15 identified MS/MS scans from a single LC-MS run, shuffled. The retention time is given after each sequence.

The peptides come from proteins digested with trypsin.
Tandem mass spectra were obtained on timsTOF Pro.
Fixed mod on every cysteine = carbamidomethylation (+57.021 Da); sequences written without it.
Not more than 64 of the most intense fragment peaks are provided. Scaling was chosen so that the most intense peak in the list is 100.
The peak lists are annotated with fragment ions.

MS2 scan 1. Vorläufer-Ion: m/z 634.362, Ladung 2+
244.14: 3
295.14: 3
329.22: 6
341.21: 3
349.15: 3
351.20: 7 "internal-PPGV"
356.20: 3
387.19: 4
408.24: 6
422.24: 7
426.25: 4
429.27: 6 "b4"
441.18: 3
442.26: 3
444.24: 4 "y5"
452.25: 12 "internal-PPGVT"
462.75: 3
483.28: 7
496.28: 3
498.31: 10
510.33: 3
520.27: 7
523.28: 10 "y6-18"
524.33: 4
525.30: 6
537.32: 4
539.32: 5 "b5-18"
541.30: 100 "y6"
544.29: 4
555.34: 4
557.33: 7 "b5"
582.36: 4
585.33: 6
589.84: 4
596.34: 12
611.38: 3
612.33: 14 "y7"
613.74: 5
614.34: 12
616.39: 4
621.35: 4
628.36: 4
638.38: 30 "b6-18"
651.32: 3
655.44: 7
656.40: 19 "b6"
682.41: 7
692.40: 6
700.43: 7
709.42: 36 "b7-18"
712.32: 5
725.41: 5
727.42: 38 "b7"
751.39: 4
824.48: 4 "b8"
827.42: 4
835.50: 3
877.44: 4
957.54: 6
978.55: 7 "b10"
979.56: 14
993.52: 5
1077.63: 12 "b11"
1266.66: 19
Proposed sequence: TLLTQVAPPGVTA [firm]
RT (min): 22.8

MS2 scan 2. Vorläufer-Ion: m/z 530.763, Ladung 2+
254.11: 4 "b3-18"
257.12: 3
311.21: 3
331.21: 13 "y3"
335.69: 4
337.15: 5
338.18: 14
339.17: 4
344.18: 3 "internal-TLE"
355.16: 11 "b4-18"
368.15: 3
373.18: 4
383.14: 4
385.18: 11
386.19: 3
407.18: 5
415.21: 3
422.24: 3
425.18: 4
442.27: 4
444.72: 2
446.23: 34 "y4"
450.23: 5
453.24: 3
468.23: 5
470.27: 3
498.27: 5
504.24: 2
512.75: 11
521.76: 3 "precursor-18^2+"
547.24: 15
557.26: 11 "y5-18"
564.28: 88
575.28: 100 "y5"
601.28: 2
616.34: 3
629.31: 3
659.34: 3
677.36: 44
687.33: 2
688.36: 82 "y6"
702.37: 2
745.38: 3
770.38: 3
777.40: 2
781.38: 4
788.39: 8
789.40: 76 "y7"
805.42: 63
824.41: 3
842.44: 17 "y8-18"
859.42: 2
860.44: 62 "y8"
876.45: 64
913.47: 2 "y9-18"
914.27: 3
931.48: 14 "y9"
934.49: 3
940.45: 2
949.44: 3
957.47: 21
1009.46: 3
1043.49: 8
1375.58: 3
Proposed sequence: EAATLEDVGR [firm]
RT (min): 11.7

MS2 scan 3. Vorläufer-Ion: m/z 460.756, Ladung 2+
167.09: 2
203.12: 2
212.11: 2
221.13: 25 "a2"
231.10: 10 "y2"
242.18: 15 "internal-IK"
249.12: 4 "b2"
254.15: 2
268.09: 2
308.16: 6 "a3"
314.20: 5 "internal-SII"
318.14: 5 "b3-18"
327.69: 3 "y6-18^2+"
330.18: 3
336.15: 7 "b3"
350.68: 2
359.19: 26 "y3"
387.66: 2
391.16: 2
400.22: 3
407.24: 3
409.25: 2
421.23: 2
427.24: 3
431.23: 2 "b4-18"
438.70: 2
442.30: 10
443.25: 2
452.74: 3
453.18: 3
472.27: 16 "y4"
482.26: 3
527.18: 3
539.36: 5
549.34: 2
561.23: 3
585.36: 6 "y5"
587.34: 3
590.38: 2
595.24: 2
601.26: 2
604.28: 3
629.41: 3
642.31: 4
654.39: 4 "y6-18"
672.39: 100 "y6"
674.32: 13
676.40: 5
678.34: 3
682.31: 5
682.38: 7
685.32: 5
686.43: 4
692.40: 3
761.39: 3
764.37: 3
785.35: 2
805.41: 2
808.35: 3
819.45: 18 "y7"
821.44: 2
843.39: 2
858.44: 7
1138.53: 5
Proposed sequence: TFSIIKPD [firm]
RT (min): 17.0

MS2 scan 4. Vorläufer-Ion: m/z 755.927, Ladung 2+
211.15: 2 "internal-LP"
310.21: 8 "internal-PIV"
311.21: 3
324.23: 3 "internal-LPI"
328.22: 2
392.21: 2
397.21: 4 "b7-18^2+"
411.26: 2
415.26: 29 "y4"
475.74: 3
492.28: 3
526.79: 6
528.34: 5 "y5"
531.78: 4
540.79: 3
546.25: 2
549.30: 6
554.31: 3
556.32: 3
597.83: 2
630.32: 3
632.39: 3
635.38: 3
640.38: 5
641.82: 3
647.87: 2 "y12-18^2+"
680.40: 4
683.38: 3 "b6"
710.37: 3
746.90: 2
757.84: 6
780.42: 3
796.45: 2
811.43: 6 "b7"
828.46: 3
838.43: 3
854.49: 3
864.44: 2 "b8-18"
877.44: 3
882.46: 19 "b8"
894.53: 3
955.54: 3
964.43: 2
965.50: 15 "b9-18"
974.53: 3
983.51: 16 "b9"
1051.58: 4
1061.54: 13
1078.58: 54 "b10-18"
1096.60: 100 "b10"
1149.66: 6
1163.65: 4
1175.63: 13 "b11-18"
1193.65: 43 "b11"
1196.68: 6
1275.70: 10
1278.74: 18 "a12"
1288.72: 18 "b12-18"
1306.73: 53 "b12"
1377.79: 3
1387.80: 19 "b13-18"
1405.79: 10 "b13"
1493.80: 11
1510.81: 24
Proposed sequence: TPDKLQQATLPIVS [firm]
RT (min): 20.1

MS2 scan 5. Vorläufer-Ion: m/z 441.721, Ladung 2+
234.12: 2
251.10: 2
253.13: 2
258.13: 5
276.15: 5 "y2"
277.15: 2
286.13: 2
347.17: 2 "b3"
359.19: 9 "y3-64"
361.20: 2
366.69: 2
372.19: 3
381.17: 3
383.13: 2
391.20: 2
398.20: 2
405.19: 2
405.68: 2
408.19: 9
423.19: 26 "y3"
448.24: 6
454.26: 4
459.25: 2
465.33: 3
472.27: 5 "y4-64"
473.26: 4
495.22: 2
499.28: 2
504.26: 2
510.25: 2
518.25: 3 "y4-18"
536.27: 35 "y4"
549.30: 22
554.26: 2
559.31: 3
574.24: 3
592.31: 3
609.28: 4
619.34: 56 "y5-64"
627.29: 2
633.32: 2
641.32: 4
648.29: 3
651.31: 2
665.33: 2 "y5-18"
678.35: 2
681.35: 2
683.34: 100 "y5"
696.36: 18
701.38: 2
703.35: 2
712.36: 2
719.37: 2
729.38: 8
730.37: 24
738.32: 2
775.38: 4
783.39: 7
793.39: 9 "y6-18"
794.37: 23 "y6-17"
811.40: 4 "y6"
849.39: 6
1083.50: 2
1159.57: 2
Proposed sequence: AQFIM[Oxidation]EK [firm]
RT (min): 9.3

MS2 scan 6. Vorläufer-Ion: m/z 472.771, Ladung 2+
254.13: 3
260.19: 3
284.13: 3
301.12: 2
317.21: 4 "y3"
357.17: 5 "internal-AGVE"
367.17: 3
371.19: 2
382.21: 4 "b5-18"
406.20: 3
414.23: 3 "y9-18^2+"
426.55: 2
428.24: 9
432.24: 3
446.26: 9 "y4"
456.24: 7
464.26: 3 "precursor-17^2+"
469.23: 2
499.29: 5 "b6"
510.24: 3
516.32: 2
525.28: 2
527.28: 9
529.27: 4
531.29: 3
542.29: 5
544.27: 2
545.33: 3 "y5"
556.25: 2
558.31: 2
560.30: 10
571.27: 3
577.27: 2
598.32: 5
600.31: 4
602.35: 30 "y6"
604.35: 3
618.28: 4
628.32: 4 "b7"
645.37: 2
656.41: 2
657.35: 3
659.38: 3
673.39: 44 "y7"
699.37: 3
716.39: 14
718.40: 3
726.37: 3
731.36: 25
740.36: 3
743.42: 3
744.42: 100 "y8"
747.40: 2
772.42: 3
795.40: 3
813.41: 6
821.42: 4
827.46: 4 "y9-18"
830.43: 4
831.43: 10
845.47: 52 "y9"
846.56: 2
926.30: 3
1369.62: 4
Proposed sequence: VTAAGVEVAK [firm]
RT (min): 10.1

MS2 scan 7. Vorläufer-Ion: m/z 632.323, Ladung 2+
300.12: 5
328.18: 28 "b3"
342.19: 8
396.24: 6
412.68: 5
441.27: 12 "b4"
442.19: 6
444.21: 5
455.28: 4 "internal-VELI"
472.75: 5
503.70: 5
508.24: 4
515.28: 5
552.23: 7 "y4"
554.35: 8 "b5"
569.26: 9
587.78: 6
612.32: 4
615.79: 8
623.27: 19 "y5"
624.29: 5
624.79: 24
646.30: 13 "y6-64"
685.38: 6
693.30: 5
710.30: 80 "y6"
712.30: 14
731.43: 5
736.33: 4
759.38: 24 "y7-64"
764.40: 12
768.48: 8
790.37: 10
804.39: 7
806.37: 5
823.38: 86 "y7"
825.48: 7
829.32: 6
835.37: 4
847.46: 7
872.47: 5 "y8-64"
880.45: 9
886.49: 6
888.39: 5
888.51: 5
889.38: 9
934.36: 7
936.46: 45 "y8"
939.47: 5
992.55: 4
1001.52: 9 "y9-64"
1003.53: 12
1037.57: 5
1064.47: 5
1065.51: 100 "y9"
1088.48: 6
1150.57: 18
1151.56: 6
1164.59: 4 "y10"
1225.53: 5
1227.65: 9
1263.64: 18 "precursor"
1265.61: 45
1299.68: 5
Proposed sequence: VVELISAM[Oxidation]EEK [firm]
RT (min): 14.8

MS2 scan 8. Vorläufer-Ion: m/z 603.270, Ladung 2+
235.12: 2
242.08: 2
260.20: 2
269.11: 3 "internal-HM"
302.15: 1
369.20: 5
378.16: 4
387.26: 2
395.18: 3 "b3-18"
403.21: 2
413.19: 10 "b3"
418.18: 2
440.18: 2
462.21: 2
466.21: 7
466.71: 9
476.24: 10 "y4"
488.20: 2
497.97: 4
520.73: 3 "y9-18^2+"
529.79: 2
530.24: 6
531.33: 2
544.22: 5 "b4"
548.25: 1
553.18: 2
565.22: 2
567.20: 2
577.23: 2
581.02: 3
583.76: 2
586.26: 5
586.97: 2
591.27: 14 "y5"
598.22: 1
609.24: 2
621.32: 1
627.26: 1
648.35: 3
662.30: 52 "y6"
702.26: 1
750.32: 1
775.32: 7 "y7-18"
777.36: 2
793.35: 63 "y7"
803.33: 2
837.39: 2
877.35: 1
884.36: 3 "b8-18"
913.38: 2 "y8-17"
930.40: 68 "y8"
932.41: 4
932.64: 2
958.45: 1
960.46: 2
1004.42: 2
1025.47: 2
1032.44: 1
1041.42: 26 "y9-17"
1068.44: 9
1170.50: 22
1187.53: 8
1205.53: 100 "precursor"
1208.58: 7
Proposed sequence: FQHMADTAER [firm]
RT (min): 7.5

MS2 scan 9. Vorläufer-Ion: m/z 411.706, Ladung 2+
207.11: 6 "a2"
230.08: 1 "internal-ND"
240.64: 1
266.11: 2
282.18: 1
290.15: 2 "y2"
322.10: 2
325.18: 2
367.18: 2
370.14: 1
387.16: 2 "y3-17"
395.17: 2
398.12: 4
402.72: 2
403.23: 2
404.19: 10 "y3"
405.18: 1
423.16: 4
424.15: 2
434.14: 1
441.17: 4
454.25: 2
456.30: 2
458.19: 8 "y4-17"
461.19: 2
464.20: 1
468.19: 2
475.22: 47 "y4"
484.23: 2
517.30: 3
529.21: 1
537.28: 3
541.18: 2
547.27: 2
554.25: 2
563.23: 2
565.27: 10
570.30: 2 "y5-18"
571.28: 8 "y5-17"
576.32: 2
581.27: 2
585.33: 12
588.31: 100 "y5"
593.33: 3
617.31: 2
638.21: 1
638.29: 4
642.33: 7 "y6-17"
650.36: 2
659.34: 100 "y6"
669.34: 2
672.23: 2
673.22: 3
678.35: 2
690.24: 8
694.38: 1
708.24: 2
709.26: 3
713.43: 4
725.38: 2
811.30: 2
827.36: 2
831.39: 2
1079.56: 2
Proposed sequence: YAIANDR [firm]
RT (min): 7.8

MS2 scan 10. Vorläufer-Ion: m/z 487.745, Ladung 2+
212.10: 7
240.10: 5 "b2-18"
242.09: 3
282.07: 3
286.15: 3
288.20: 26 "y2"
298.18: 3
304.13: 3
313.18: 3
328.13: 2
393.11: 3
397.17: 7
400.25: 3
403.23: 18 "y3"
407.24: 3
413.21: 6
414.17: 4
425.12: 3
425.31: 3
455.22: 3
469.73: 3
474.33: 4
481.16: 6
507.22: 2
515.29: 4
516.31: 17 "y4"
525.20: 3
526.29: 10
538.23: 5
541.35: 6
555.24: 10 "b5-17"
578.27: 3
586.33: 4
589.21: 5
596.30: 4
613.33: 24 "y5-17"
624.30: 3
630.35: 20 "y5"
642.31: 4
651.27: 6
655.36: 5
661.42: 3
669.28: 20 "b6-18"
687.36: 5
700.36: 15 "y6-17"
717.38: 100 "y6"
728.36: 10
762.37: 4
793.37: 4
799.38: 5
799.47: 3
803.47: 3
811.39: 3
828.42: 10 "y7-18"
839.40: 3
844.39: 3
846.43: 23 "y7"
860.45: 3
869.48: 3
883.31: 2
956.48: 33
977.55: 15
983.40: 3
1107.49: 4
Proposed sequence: QESNLDLR [firm]
RT (min): 10.0

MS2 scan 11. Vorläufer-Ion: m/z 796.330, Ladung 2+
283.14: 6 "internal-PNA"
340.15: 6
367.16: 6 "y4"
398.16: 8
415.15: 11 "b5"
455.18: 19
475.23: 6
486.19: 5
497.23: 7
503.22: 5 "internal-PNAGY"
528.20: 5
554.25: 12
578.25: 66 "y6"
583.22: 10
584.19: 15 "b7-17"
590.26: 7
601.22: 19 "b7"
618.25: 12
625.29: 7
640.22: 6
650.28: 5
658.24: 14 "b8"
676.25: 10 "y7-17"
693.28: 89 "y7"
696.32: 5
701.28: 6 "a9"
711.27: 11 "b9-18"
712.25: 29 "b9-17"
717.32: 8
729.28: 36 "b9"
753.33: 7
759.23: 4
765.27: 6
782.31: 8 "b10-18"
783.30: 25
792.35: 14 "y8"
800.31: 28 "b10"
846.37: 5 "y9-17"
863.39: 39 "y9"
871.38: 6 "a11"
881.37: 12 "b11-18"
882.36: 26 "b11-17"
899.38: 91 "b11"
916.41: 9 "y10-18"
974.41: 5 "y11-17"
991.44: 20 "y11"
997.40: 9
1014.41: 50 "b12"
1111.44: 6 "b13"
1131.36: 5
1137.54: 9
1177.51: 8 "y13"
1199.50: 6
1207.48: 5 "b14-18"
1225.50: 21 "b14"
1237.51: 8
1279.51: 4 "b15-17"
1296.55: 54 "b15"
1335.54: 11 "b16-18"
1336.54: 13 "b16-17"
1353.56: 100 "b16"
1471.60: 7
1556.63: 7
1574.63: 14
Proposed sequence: GGDNAGEGAAVDPNAGYG [firm]
RT (min): 14.0

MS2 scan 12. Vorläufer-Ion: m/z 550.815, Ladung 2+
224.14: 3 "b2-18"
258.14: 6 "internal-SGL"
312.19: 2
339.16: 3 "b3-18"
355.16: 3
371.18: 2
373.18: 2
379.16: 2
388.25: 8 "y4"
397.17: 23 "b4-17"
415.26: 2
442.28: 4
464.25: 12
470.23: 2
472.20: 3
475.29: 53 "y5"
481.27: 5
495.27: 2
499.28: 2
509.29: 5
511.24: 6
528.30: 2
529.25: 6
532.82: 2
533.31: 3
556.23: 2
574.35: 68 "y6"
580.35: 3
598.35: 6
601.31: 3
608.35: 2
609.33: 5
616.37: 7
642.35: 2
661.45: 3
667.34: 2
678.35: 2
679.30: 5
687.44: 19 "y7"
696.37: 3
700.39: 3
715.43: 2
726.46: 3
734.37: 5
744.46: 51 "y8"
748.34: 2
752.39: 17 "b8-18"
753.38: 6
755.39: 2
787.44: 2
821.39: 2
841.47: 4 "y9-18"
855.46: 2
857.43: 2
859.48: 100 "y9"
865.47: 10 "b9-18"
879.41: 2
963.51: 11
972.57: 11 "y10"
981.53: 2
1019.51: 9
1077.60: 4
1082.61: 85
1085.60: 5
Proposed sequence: QIDGLVSGLAK [firm]
RT (min): 17.9

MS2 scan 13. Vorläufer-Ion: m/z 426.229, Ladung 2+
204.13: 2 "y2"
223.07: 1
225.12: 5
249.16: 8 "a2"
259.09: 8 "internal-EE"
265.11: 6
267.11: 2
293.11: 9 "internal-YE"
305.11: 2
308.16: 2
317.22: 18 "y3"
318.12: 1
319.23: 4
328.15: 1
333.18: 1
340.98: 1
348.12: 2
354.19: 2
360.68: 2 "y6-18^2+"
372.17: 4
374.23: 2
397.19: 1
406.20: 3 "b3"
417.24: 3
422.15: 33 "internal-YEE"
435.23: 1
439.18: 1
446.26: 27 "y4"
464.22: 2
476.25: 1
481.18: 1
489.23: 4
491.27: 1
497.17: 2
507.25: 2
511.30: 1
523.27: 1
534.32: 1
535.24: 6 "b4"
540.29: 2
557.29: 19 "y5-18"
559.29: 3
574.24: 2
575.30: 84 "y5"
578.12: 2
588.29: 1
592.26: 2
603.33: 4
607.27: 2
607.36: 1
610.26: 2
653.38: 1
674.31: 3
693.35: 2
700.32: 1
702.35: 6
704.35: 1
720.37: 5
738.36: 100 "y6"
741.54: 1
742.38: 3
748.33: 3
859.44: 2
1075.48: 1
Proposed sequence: LYEELGK [firm]
RT (min): 11.3

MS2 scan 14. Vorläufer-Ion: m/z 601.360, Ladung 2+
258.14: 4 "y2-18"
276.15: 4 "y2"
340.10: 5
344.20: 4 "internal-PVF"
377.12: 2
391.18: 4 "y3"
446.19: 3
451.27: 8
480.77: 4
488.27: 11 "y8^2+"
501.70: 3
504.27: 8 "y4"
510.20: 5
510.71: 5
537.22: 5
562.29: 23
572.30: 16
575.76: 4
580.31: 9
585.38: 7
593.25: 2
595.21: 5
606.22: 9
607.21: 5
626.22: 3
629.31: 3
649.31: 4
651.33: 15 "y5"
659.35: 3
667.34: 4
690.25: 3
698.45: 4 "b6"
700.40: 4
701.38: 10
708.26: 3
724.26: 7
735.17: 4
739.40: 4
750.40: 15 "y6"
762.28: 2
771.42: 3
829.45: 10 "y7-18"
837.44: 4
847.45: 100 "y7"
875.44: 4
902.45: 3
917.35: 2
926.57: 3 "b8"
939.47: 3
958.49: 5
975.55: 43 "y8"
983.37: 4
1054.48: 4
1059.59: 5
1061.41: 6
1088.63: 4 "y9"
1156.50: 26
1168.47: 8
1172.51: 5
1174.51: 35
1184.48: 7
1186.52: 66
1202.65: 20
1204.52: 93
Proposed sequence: IIKPVFLDEK [firm]
RT (min): 16.8

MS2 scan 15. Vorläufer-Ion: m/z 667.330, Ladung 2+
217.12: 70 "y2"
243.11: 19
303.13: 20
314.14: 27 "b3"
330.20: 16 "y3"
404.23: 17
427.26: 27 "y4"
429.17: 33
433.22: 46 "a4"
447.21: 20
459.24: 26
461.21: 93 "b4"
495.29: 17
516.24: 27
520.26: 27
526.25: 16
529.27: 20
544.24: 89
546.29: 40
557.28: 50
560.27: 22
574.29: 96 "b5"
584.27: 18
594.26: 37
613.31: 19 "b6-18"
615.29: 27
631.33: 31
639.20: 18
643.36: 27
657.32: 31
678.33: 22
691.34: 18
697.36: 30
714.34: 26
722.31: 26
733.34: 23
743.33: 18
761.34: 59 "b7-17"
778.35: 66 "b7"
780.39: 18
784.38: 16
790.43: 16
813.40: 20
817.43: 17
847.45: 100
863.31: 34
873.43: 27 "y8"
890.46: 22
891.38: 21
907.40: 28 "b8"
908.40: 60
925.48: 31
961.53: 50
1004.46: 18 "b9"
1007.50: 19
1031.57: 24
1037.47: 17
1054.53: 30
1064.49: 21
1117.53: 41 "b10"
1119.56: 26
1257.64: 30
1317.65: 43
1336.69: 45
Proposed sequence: ANQFLGM[Oxidation]EPLPT [good]
RT (min): 21.8